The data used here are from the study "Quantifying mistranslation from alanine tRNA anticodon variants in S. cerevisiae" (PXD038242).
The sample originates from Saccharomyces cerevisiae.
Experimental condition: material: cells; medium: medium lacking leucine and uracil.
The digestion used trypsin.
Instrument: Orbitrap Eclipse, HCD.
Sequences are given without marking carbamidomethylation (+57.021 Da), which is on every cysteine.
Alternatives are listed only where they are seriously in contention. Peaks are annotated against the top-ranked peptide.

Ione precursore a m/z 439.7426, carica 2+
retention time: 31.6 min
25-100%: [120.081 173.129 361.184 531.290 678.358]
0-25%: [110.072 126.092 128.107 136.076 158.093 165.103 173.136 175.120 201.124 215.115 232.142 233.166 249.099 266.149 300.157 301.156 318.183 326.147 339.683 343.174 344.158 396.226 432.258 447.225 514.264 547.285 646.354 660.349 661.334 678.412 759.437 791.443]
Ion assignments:
120.081  immonium F
126.092  immonium K(ac)-NH3
158.093  y1-NH3+
173.129  a2+
175.120  y1+
201.124  b2+
215.115  y2-NH3+
232.142  y2+
266.149  y4++
300.157  K[Acetyl]E internal
318.183  FK[Acetyl] internal
339.683  y5++
343.174  y3-H2O+
344.158  y3-NH3+
361.184  y3+
396.226  y6++
447.225  FK[Acetyl]E internal
514.264  y4-NH3+
531.290  y4+
660.349  y5-H2O+
661.334  y5-NH3+
678.358  y5+
791.443  y6+
Best match: SLFK[Acetyl]EGR
Estimated confidence: 99%
Not ruled out: none
Modifications: acetylation on K4 | Mass error: +5.5 ppm | Matched intensity: 93% | From protein: Ketol-acid reductoisomerase, mitochondrial (ILV5, P06168) | Location: 205-211 | Organism: Saccharomyces cerevisiae | Observed mass: 877.471 Da | Order not fixed by the main ion series: none
Likely co-fragmented peptide: YQQHIVDLSGR [z=3] - y4+ 432.258, y5+ 547.285, y6+ 646.354, y7+ 759.437